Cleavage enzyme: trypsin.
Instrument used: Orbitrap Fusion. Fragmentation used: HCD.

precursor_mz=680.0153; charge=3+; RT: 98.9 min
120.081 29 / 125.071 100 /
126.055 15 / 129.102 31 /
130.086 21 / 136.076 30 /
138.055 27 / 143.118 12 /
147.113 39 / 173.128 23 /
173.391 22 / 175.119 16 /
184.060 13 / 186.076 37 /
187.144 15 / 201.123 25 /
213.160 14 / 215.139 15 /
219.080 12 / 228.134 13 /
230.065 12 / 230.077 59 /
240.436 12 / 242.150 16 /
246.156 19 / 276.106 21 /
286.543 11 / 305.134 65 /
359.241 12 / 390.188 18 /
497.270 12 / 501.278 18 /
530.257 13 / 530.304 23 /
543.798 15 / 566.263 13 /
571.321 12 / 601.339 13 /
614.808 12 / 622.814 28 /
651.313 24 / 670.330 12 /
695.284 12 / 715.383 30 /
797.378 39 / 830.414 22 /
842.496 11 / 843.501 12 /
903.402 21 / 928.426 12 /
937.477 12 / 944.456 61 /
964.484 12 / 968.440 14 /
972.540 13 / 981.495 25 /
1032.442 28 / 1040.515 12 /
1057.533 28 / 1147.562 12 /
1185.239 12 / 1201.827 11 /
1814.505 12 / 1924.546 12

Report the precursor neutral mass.
Computed: 2037.024 Da. Method: (m/z − 1.00728) × 3.

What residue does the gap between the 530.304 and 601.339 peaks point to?
Difference 71.035, in line with alanine (A) (residue mass 71.037).

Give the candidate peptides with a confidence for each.
IGANEPSQLAINDNANGLAR - very strong, 99%

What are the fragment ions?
[(175.12, "y1 +R"), (246.16, "y2 +A"), (359.24, "y3 +L"), (530.30, "y5 +NG"), (601.34, "y6 +A"), (715.38, "y7 +N"), (830.41, "y8 +D"), (944.46, "y9 +N"), (1057.53, "y10 +I"), (242.15, "b3 +IGA"), (797.38, "b8"), (981.50, "b10 +LA"), (1040.52, "y10-NH3"), (651.31, "b7-H2O"), (143.12, "a2"), (497.27, "int. PSQLA")]

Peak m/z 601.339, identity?
That's y6 at m/z 601.339, in other words the last 6 residues (ANGLAR), charge 1+.

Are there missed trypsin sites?
No, none.

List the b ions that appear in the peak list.
b3, b8 and b10.

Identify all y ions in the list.
y1, y2, y3, y5, y6, y7, y8, y9 and y10.